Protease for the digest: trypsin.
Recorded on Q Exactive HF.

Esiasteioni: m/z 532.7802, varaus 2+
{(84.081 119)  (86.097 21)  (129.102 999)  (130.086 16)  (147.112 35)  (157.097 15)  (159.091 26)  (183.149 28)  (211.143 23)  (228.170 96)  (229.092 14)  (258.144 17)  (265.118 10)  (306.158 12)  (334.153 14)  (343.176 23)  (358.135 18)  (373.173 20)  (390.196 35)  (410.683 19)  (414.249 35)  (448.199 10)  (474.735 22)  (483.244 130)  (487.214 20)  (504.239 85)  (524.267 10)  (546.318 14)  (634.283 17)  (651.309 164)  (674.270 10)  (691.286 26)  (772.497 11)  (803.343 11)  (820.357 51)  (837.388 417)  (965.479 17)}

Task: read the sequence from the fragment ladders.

Precursor (2+) at m/z 532.7802: neutral mass 1063.546 Da.

The y-ion series, read from the C-terminus, with a start of 19.018 (water plus a proton):
y1 147.112: +128.094 = K
y3 390.196: +243.084 = a gap that could be D + Q, or E + N, or G + W
y4 504.239: +114.043 = N
y5 651.309: +147.070 = F
y6 837.388: +186.079 = W
y7 965.479: +128.091 = K
Between the last y ion and the whole peptide (MH+): 99.07 = V

From a start of one proton (1.007), the b ions read from the N-terminal end:
b2 228.170: +227.163 = a gap that could be K + V
b3 414.249: +186.079 = W

Together the steps give VKWFN[243.084 Da]K, with each open stretch written as its mass.

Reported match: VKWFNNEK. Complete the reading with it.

Gap 243.084 -> NE (243.086)
Peptide mass: 1063.545 Da (calculated).

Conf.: 0.99
Fragment ions: y1 = 147.112; y3 = 390.196; y4 = 504.239; y5 = 651.309; y6 = 837.388; y7 = 965.479; y7 2+ = 483.244; b2 = 228.170; b3 = 414.249; y1-H2O = 129.102; y1-NH3 = 130.086; y2-H2O = 258.144; y3-NH3 = 373.173; y4-NH3 = 487.214; y5-NH3 = 634.283; y6-NH3 = 820.357; y6-NH3 2+ = 410.683; y7-NH3 2+ = 474.735; b2-NH3 = 211.143; precursor-NH3 2+ = 524.267; internal-NN = 229.092; internal-WF-CO = 306.158; internal-WF = 334.153; internal-NNE = 358.135; internal-WFN = 448.199; K-NH3 immonium = 84.081; W immonium = 159.091